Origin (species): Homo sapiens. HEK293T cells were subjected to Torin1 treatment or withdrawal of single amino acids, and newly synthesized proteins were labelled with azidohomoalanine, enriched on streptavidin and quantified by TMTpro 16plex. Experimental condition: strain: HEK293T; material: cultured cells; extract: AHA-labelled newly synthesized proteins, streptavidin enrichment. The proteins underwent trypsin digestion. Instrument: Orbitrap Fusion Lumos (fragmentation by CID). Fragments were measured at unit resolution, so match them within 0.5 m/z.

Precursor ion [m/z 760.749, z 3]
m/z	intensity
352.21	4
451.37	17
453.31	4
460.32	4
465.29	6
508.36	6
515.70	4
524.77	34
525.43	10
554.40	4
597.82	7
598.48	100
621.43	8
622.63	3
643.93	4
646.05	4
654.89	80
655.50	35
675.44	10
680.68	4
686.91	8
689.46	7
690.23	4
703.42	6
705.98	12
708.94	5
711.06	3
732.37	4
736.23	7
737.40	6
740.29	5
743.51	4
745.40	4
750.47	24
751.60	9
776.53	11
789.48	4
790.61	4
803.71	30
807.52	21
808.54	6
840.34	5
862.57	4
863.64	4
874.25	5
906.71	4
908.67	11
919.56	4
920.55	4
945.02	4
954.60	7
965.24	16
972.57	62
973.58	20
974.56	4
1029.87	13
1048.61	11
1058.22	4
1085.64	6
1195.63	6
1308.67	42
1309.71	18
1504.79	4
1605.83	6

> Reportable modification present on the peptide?
Yes. Present: a TMTpro tag on the N-terminus.

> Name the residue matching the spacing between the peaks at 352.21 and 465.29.
The residue matching the gap of 113.08 is leucine or isoleucine (L/I), residue mass 113.08.

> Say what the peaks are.
y3 +EGF 352.21 | y4 +L 465.29 | y6 +PI 675.44 | y7 +T 776.53 | y9 +PV 972.57 | y10 +L 1085.64 | b4 689.46 | b5 +T 790.61 | b6 +E 919.56 | b7 +E 1048.61 | b7++ 524.77 | b8 +F 1195.63 | b8++ 598.48 | b9 +L 1308.67 | b9++ 654.89 | b10++ +P 703.42 | b11 +V 1504.79 | b12 +T 1605.83 | b12++ 803.71 | b14++ +PI 908.67 | b15++ +L 965.24 | b16++ +E 1029.87 | b17++ +G 1058.22 | y9-H2O 954.60 | b9-H2O++ 646.05 | y9 isotope 973.58 | b9 isotope 1309.71

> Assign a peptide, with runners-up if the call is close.
[TMTpro]-AELATEEFLPVTPILEGF
Estimated probability: 0.99